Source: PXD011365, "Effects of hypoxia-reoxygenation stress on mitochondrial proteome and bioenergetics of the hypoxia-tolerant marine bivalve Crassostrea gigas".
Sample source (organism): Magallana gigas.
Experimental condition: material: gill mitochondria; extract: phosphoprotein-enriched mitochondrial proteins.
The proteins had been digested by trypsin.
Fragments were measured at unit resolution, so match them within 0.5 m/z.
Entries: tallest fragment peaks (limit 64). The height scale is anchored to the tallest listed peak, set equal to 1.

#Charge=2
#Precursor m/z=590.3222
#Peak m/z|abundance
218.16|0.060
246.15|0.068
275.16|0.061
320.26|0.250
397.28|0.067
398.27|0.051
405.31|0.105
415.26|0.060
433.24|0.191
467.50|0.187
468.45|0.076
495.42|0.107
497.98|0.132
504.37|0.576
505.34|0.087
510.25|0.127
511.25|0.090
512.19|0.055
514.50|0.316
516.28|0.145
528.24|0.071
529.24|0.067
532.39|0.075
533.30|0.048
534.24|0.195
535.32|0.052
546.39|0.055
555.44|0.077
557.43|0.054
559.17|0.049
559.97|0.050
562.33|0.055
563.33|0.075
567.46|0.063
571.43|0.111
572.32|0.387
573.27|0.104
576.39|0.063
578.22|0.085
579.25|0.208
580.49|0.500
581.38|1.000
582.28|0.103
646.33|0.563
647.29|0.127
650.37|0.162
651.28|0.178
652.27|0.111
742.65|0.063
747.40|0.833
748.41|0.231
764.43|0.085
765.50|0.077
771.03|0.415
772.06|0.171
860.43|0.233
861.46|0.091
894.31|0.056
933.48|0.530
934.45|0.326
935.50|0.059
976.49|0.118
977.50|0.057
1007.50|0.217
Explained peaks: 532.39 y6 | 646.33 y8 | 747.40 y9 | 860.43 y10 | 1007.50 y11 | 504.37 y11++ | 320.26 b3 | 433.24 b4 | 534.24 b5 | 976.49 b11 | 572.32 y7-NH3 | 495.42 y11-H2O++ | 415.26 b4-H2O | 516.28 b5-H2O | 405.31 a4 | 563.33 a6 | 581.38 precursor-H2O++ | 535.32 b5 isotope | 647.29 y8 isotope | 748.41 y9 isotope | 861.46 y10 isotope | 977.50 b11 isotope
Call: TAFITGGGTGLGK
Match probability: 99%
Elemental formula: C52H86N14O17
Error: +0.3 ppm
Explained intensity: 51%
Backbone bonds with an ion: 6 of 12
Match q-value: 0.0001
Order not fixed by the main ion series: T1-A2, G8-L11, G12-K13